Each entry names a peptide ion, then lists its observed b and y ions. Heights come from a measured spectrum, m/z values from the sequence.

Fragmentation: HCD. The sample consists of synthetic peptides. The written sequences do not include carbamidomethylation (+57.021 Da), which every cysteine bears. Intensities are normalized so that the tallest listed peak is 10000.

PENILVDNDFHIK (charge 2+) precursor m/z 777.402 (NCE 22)
987.489|10000 [y8] 1100.573|8799 [y9] 888.421|8198 [y7] 454.230|7700 [b4] 567.314|6299 [b5]
341.146|4299 [b3] 666.382|3899 [b6] 704.349|3501 [b12²⁺] 781.409|2500 [b7] 544.324|2400 [y4]
773.394|2400 [y6] 664.354|2300 [y11²⁺] 227.103|1700 [b2] 1213.658|1500 [y10] 1010.479|1400 [b9]
1327.700|1200 [y11] 728.875|700 [y12²⁺] 147.113|600 [y1] 647.807|600 [b11²⁺] 1294.606|600 [b11]
397.256|500 [y3] 659.351|500 [y5] 895.452|500 [b8] 260.197|400 [y2]

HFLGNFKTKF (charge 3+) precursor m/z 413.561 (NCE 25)
166.086|10000 [y1] 285.135|5386 [b2] 569.283|4744 [b5] 551.308|4614 [y9²⁺] 537.298|4487 [b9²⁺]
477.774|4231 [y8²⁺] 523.324|3975 [y4] 395.229|3845 [y3] 398.219|3076 [b3] 455.240|2949 [b4]
841.457|2307 [y7] 716.352|1923 [b6] 335.700|1666 [y5²⁺] 670.392|1410 [y5] 421.232|1154 [y7²⁺]
473.251|1154 [b8²⁺] 844.446|1154 [b7] 294.181|1025 [y2] 954.541|1025 [y8] 262.166|769 [y4²⁺]
392.721|513 [y6²⁺] 784.435|385 [y6]

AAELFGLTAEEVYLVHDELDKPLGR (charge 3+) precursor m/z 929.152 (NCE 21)
1127.589|10000 [y20²⁺] 1201.124|6899 [y21²⁺] 1042.553|5898 [y9] 992.013|3501 [y17²⁺] 272.124|2800 [b3]
532.277|2600 [b5] 385.208|2500 [b4] 1099.079|2000 [y19²⁺] 956.494|1700 [y16²⁺] 702.382|1600 [b7]
1257.666|1200 [y22²⁺] 143.081|800 [b2] 589.298|800 [b6] 803.430|700 [b8] 891.973|600 [y15²⁺]
570.372|400 [y5] 590.309|400 [y10²⁺] 777.917|300 [y13²⁺] 827.452|300 [y14²⁺] 1322.187|300 [y23²⁺]
696.386|200 [y12²⁺] 874.467|200 [b9] 442.277|100 [y4] 1179.612|100 [y10] 1278.680|100 [y11]

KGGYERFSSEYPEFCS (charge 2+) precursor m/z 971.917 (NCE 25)
639.244|10000 [y5] 839.381|6899 [b14²⁺] 919.396|6699 [b15²⁺] 1304.591|5298 [b11] 765.847|4700 [b13²⁺]
266.081|2800 [y2] 413.149|2500 [y3] 1141.527|2200 [b10] 802.308|2100 [y6] 652.799|1400 [b11²⁺]
701.325|1300 [b12²⁺] 925.453|500 [b8] 535.251|400 [b5] 907.870|400 [y15²⁺] 838.421|300 [b7]
1530.686|300 [b13] 186.124|200 [b2]

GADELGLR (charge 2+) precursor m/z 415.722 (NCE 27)
702.378|10000 [y6] 345.224|9702 [y3] 458.309|8398 [y4] 129.066|4700 [b2] 587.351|4399 [y5]
244.093|3000 [b3] 175.119|1600 [y1] 373.135|900 [b4] 288.203|600 [y2] 351.693|200 [y6²⁺]
486.219|200 [b5]

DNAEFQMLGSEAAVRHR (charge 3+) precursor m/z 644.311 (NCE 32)
751.388|10000 [y13²⁺] 677.854|5298 [y12²⁺] 815.910|5298 [y14²⁺] 230.077|4600 [b2] 851.428|4299 [y15²⁺]
613.825|4199 [y11²⁺] 175.119|2700 [y1] 548.305|2700 [y10²⁺] 491.762|2400 [y9²⁺] 301.114|1801 [b3]
430.157|700 [b4] 312.178|400 [y2] 355.214|300 [y6²⁺] 709.422|300 [y6] 463.252|200 [y8²⁺]
982.518|200 [y9]

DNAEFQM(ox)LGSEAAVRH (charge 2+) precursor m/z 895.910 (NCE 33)
826.417|10000 [y8] 230.077|6802 [b2] 301.114|5601 [b3] 939.501|5298 [y9] 430.157|3799 [b4]
312.178|2800 [y2] 1086.536|2700 [y10] 553.320|2600 [y5] 156.077|2500 [y1] 769.395|2200 [y7]
1214.595|1899 [y11] 482.283|1801 [y4] 1361.663|1500 [y12] 411.246|1300 [y3] 682.363|1300 [y6]
577.225|1100 [b5] 681.335|1000 [y12²⁺] 705.284|600 [b6] 852.319|500 [b7] 543.772|400 [y10²⁺]
781.375|400 [y14²⁺] 745.856|300 [y13²⁺] 1490.706|300 [y13] 1635.743|300 [b15] 607.801|200 [y11²⁺]
838.396|200 [y15²⁺] 965.403|200 [b8]

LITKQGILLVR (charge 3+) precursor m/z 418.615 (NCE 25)
514.335|10000 [y9²⁺] 500.355|4299 [y4] 387.271|3301 [y3] 798.520|2800 [y7] 570.877|2600 [y10²⁺]
227.175|2000 [b2] 670.461|1600 [y6] 463.811|1500 [y8²⁺] 274.187|1300 [y2] 641.398|900 [b6]
175.119|600 [y1] 754.482|600 [b7] 250.681|500 [y4²⁺] 194.139|200 [y3²⁺] 613.440|200 [y5]
321.203|100 [b6²⁺] 377.745|100 [b7²⁺] 399.763|100 [y7²⁺] 867.566|100 [b8]

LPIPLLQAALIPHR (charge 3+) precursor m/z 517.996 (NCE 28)
409.231|10000 [y3] 614.880|3501 [y11²⁺] 635.399|2800 [y5] 522.315|2300 [y4] 917.582|2200 [b9]
211.144|2100 [b2] 777.473|1700 [y7] 706.436|1500 [y6] 205.119|1400 [y3²⁺] 1030.666|1400 [b10]
846.545|1300 [b8] 324.228|1200 [b3] 534.365|1100 [b5] 775.508|900 [b7] 647.449|800 [b6]
175.119|700 [y1] 671.422|600 [y12²⁺] 905.532|500 [y8] 261.661|400 [y4²⁺] 421.281|300 [b4]
1018.616|300 [y9] 312.178|200 [y2] 353.722|200 [y6²⁺] 509.811|200 [y9²⁺] 719.948|200 [y13²⁺]
318.203|100 [y5²⁺] 389.240|100 [y7²⁺] 566.353|100 [y10²⁺]

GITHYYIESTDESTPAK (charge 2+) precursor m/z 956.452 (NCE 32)
315.203|10000 [y3] 572.283|4199 [b5] 409.219|3601 [b4] 735.346|2300 [b6] 147.113|2200 [y1]
1340.622|2000 [y12] 848.430|1600 [b7] 935.432|1500 [y9] 1064.474|1500 [y10] 1177.558|1400 [y11]
218.150|1300 [y2] 416.250|1300 [y4] 503.282|1100 [y5] 632.325|1100 [y6] 1503.685|900 [y13]
977.473|800 [b8] 171.113|600 [b2] 747.352|400 [y7] 272.160|300 [b3] 820.876|300 [y14²⁺]
1409.622|300 [b12] 1280.579|200 [b11] 871.399|100 [y15²⁺]